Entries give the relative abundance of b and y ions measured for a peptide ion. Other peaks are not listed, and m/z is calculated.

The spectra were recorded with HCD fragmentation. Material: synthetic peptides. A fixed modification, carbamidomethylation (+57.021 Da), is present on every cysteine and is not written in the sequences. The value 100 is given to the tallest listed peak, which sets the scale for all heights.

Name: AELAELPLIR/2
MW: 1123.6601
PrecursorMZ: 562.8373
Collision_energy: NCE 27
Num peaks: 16
175.1190 6 y1
201.0870 85 b2
288.2030 2 y2
314.1711 62 b3
370.7369 1 y6^2+
385.2082 14 b4
401.2871 2 y3
406.2554 1 y7^2+
462.7975 12 y8^2+
498.3398 84 y4
514.2507 12 b5
611.4239 50 y5
627.3348 5 b6
740.4665 91 y6
811.5036 100 y7
924.5877 54 y8

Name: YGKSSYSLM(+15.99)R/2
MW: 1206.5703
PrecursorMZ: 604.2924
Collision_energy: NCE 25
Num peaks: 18
175.1190 7 y1
221.0921 4 b2
322.1544 2 y2
349.1870 33 b3
435.2384 4 y3
436.2191 20 b4
494.2500 65 y8^2+
522.2704 17 y4
522.7607 44 y9^2+
523.2511 28 b5
685.3338 20 y5
686.3144 14 b6
772.3658 35 y6
859.3978 100 y7
886.4305 2 b8
987.4928 5 y8
1033.4659 2 b9
1044.5143 2 y9

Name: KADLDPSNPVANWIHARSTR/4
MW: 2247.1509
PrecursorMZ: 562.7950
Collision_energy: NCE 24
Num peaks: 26
175.1190 2 y1
315.1663 1 b3
320.6687 2 b6^2+
364.1847 3 b7^2+
404.5513 2 y10^3+
420.7436 3 y7^2+
421.2061 5 b8^2+
428.2504 3 b4
469.7325 10 b9^2+
469.9250 70 y12^3+
507.9393 13 y13^3+
513.7832 5 y8^2+
519.2667 5 b10^2+
543.2773 29 b5
554.7853 9 b11^2+
569.3009 6 y15^3+
570.8047 20 y9^2+
606.3232 100 y10^2+
640.3301 2 b6
655.8574 17 y11^2+
704.3839 83 y12^2+
707.3593 2 y19^3+
727.3621 12 b7
761.3884 12 b14^2+
804.9213 1 y14^2+
841.4050 37 b8

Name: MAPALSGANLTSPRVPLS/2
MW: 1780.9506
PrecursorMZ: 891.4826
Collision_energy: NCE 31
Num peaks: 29
203.0849 15 b2
219.1339 2 y2
300.1376 24 b3
316.1867 27 y3
371.1747 36 b4
415.2551 4 y4
484.2588 19 b5
628.3123 4 b7
668.4090 64 y6
699.3494 5 b8
706.3988 5 y14^2+
755.4410 52 y7
782.4193 4 b16^2+
790.4437 81 y16^2+
813.3923 3 b9
825.9623 4 y17^2+
856.4887 65 y8
926.4764 4 b10
969.5728 25 y9
1027.5240 1 b11
1083.6157 38 y10
1154.6528 20 y11
1211.6743 62 y12
1298.7063 100 y13
1367.7100 2 b14
1411.7904 27 y14
1466.7784 4 b15
1482.8275 10 y15
1579.8802 10 y16

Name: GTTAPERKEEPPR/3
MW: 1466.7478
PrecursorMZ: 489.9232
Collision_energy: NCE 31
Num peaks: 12
159.0764 7 b2
260.1241 1 b3
331.1612 1 b4
369.2245 11 y3
456.2565 5 y7^2+
485.7513 1 b9^2+
498.2671 3 y4
520.7778 2 y8^2+
569.3042 100 y9^2+
604.8228 42 y10^2+
627.3097 1 y5
655.3466 67 y11^2+